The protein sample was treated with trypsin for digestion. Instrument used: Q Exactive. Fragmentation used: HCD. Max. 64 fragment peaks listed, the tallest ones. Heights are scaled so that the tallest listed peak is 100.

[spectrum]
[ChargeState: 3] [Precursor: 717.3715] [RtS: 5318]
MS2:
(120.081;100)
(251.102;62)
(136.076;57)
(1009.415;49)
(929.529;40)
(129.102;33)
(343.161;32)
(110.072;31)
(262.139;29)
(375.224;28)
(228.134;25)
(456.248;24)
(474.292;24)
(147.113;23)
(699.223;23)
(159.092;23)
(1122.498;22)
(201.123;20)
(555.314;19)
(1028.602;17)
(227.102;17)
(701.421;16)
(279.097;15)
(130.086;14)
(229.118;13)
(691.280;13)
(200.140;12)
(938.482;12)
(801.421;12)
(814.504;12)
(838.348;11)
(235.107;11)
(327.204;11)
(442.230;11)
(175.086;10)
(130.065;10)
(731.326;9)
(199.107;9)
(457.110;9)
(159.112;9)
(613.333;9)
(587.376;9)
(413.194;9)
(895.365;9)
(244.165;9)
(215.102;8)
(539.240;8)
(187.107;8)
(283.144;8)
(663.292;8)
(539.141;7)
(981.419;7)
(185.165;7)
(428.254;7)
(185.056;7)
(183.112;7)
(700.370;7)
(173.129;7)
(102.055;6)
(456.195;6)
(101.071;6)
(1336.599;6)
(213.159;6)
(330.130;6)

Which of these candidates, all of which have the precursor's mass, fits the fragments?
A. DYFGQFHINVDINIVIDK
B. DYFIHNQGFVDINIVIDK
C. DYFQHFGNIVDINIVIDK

The peptide is DYFQHFGNIVDINIVIDK (C). Series b and y, matched ions: 13 for A, 13 for B and 16 for C.

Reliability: near certain, 99%
Assigned peaks: 147.11 y1+; 262.14 y2+; 375.22 y3+; 474.29 y4+; 587.38 y5+; 701.42 y6+; 814.50 y7+; 929.53 y8+; 1028.60 y9+; 279.10 b2+; 691.28 b5+; 838.35 b6+; 895.37 b7+; 1009.42 b8+; 1122.50 b9+; 1336.60 b11+; 129.10 y1-H2O+; 130.09 y1-NH3+; 251.10 a2+; 663.29 a5+; 981.42 a8+; 185.17 IV-CO internal; 187.11 VD-CO internal; 200.14 NI-CO internal; 201.12 DI-CO internal; 213.16 IV internal; 215.10 VD internal; 228.13 NI internal; 229.12 DI internal; 327.20 NIV internal; 343.16 DIN internal; 413.19 FQH internal; 442.23 NIVD internal; 456.20 HFGN internal; 456.25 DINI internal; 101.07 Q immonium; 110.07 H immonium; 120.08 F immonium; 136.08 Y immonium